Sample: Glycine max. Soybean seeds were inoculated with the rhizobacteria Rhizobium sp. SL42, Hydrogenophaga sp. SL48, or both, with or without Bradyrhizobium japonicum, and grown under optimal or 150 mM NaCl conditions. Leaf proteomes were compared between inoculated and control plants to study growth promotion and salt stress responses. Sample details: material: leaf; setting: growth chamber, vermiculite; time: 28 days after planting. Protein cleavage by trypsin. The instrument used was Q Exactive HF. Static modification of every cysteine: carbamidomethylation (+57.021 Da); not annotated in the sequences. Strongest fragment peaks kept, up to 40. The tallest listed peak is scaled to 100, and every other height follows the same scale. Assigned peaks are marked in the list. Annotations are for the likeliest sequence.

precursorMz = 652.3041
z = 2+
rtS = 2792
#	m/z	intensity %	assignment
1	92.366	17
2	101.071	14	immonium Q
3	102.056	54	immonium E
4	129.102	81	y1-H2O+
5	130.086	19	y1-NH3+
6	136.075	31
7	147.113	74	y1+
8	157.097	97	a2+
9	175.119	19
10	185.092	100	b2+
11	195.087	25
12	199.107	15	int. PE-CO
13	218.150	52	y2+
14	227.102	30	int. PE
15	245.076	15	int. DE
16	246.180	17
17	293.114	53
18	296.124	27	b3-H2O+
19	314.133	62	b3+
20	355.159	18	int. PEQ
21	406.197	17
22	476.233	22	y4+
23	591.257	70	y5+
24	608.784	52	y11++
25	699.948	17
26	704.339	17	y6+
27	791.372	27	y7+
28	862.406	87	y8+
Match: SPEQASIDEEAK
Confidence in the match: high
Alternative assignments: none found
Modified residues: none
Monoisotopic mass: 1302.5939 Da
Precursor mass error: -0.2 ppm
Share of listed intensity explained: 83%
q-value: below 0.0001
Protein: Uncharacterized protein (LOC100776005, K7N2G0)
Protein's organism: Glycine max
Residues the ladder does not order: none